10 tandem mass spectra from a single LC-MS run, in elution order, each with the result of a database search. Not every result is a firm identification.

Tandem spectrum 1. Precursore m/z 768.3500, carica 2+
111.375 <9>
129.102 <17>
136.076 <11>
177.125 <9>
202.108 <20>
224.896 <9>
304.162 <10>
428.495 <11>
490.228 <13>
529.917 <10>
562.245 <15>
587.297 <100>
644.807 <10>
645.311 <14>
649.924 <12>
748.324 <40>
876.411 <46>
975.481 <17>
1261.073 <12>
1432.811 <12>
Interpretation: MDDPTVKWEEER isolated at M+1 (0.99)
Annotation: 304.162 y2, 562.245 y4, 587.297 y9++, 644.807 y10++, 645.311 y10++ isotope, 748.324 y5, 876.411 y6, 975.481 y7

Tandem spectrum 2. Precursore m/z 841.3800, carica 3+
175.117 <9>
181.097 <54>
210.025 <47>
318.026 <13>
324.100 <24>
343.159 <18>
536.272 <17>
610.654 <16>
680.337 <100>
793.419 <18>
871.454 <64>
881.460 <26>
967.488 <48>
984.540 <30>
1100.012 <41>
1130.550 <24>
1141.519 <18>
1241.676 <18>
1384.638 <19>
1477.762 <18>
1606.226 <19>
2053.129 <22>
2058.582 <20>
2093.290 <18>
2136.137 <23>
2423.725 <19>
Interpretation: YC(cam)N(deam)ENNIHFQAYSSLGSPTYR (0.25); else YC(cam)NENN(deam)IHFQAYSSLGSPTYR (0.20); else YC(cam)NEN(deam)NIHFQAYSSLGSPTYR (0.20); else YC(cam)NENNIHFQAYSSLGSPTYR isolated at M+1 (0.10)
Deamidation and a 13C precursor both add about 1 Da.
Annotation (top candidate): 175.117 y1, 324.100 b2, 343.159 internal GSPT, 680.337 y6, 793.419 y7, 967.488 y9, 1100.012 y19++, 1130.550 y10

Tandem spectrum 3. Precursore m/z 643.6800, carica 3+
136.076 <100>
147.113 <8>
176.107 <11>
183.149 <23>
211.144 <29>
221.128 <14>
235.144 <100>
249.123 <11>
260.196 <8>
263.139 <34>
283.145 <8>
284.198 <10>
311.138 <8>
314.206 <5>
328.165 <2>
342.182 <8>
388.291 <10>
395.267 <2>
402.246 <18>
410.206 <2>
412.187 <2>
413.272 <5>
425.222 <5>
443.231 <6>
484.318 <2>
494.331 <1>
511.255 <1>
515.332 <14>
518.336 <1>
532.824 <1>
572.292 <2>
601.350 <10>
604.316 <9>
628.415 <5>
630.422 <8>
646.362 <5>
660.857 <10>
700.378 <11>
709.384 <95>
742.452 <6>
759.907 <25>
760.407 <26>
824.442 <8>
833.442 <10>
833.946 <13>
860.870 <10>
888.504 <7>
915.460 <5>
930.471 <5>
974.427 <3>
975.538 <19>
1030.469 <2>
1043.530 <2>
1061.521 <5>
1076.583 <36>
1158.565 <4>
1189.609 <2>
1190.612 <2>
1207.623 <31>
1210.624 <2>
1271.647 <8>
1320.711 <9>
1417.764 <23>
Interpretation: VYFTPLMTSEELEKIK isolated at M+1 (0.99)
Annotation: 136.076 imm(Y), 147.113 y1, 183.149 internal PL-CO, 211.144 internal PL, 221.128 internal FT-CO, 235.144 a2, 249.123 internal FT, 260.196 y2, 263.139 b2, 283.145 internal YF-CO, 311.138 internal YF, 342.182 internal PLM, 388.291 y3, 410.206 b3, 412.187 internal YFT, 443.231 internal TPLM, 511.255 b4, 604.316 y10++, 630.422 y5, 660.857 y11++, 700.378 y12-H2O++, 709.384 y12++, 759.907 y13++, 760.407 y13++ isotope, 824.442 y14-H2O++, 833.442 y14++, 833.946 y14++ isotope, 888.504 y7, 975.538 y8, 1076.583 y9, 1189.609 y10-H2O, 1190.612 y10-H2O isotope, 1207.623 y10, 1320.711 y11, 1417.764 y12

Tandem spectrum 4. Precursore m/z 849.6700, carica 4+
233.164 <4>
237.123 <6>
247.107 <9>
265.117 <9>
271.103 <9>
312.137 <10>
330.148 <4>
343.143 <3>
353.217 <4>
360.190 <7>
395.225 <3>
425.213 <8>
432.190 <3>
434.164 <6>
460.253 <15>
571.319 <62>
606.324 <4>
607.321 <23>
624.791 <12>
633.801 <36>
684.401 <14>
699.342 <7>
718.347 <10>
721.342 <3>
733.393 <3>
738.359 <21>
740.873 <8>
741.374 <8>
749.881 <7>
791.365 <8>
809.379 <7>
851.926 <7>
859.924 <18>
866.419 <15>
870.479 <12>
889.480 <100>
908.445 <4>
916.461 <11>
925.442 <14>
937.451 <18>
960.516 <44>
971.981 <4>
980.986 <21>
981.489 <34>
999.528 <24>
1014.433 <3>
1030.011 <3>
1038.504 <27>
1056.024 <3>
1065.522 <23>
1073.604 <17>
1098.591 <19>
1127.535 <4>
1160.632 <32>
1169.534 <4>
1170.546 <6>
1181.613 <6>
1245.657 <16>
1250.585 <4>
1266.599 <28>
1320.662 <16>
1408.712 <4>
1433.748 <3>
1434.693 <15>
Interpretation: ALSVDKHISVMSETYGLEPAPMTAQMFGNAAK isolated at M+1 (0.90)
Annotation: 312.137 internal PMT-H2O, 330.148 internal PMT, 353.217 b4-H2O, 432.190 internal MTAQ, 460.253 y5, 607.321 y6, 624.791 y12-H2O++, 633.801 y12++, 721.342 y7-NH3, 733.393 b7-H2O, 738.359 y7, 740.873 b14-H2O++, 741.374 b14-NH3++, 749.881 b14++, 859.924 b16++, 866.419 y8, 916.461 b17++, 937.451 y9, 971.981 b18-H2O++, 980.986 b18++, 981.489 b18++ isotope, 1038.504 y10, 1056.024 b20-H2O++, 1169.534 y11, 1170.546 b22-NH3++, 1181.613 b11, 1266.599 y12, 1434.693 y14

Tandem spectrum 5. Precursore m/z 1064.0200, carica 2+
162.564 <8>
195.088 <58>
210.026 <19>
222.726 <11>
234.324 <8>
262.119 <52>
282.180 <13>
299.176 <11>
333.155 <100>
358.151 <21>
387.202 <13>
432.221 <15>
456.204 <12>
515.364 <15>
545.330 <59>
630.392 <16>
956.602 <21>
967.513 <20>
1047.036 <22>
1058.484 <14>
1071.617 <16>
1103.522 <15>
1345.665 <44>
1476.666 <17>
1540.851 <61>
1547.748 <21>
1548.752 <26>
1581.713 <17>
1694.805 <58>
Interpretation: FNAVFAMELEHYEPISTK isolated at M+1 (0.90)
Annotation: 262.119 b2, 333.155 b3, 432.221 b4, 545.330 y5, 1103.522 y9, 1345.665 y11, 1547.748 y13, 1548.752 y13 isotope, 1581.713 b13, 1694.805 y14

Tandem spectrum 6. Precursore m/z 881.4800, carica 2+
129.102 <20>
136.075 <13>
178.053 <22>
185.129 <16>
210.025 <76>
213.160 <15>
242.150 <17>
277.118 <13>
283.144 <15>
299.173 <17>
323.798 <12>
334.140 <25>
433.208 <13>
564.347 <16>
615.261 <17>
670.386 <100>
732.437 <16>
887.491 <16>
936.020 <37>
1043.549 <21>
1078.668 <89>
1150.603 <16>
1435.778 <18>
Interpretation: FEGVSYPVLVPNAAGLK isolated at M+1 (0.90)
Annotation: 129.102 y1-H2O, 136.075 imm(Y), 213.160 internal VL, 242.150 internal AGL, 277.118 b2, 334.140 b3, 433.208 b4, 670.386 y7, 1078.668 y11

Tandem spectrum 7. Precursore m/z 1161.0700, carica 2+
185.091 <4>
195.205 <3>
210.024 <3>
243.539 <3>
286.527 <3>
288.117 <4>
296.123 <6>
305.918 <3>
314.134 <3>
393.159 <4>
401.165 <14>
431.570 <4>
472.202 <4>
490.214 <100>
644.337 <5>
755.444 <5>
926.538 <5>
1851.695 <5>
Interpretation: VC(cam)TLAVTDAGDSDIILSVPSESA isolated at M+1 (0.60)
Annotation: 185.091 internal PS, 288.117 y3-H2O, 296.123 internal PSE-H2O, 314.134 internal PSE, 393.159 y4, 401.165 internal PSES, 472.202 y5-H2O, 490.214 y5, 644.337 b6

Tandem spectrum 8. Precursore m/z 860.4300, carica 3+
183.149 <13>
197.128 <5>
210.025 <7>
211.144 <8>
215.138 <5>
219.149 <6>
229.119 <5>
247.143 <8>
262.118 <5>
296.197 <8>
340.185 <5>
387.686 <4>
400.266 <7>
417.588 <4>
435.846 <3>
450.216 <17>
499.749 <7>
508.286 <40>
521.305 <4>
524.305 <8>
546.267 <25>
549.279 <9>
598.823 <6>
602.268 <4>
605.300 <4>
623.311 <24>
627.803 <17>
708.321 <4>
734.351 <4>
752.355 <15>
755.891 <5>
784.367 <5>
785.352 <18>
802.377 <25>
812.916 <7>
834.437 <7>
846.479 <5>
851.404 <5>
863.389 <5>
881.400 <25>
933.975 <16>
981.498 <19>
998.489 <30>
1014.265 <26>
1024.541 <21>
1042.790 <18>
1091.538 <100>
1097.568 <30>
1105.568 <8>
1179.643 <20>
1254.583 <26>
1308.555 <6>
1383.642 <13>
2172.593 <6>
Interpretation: LSLC(cam)NDVPVVVEYPIEEN(deam)GYLR (0.90)
Precursor error: +2.2 ppm
Annotation: 183.149 internal PI-CO, 197.128 internal VP, 211.144 internal PI, 229.119 internal VE, 296.197 b3-H2O, 340.185 internal PIE, 508.286 y4, 524.305 internal PVVVE, 546.267 y9++, 623.311 y5, 627.803 y10++, 734.351 y6-H2O, 752.355 y6, 784.367 b7-H2O, 785.352 b7-NH3, 802.377 b7, 863.389 y7-H2O, 881.400 y7, 998.489 b9, 1091.538 y9, 1097.568 b10, 1254.583 y10, 1383.642 y11

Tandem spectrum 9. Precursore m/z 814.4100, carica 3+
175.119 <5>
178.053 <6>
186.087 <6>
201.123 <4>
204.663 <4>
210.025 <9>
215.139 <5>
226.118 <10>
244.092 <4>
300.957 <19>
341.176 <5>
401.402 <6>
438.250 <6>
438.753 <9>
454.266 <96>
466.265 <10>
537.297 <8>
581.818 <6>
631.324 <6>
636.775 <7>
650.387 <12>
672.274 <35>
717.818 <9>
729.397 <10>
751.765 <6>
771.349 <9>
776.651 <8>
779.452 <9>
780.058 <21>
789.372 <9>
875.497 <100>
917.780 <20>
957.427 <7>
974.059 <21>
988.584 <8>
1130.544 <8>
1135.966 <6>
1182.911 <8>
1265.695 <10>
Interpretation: QPWNYVMAGQNYLPQLAGYVK isolated at M+1 (0.75); else QPWN(deam)YVMAGQNYLPQLAGYVK (0.10)
Deamidation and a 13C precursor both add about 1 Da.
Annotation (top candidate): 226.118 b2, 438.250 y8++, 438.753 y8++ isotope, 466.265 y4, 537.297 y5, 650.387 y6, 672.274 b5-NH3, 771.349 b6-NH3, 875.497 y8, 988.584 y9, 1265.695 y11

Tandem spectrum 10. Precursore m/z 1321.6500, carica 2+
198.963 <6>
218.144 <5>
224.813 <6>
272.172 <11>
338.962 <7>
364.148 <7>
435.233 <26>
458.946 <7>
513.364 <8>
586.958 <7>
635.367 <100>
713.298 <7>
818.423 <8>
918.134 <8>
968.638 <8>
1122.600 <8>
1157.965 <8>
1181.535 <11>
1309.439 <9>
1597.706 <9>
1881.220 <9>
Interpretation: AYELLDLLLDETASSGDEATVYPR isolated at M+1 (0.90)
Annotation: 272.172 y2, 364.148 b3, 435.233 y3, 818.423 b7, 1181.535 y11, 1597.706 y15

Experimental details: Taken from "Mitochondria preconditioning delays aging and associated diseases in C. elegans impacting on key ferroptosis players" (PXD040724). Sample: Caenorhabditis elegans. The study asks whether mild iron depletion, through frataxin silencing or the iron chelator bipyridine, protects C. elegans against hypoxia-, age- and proteotoxicity-induced neuromuscular decline, possibly by counteracting ferroptosis. Proteomics of worm lysates was used to examine the mechanism. About 4000 worms per sample lysed with a TissueLyser II, in-solution tryptic digestion, micro-SPE clean-up, LC-MS/MS on a Q Exactive. The sample: material: whole worms; extract: tryptic digest of worm lysate. Peptides were generated by digestion with trypsin. These spectra were measured on Q Exactive.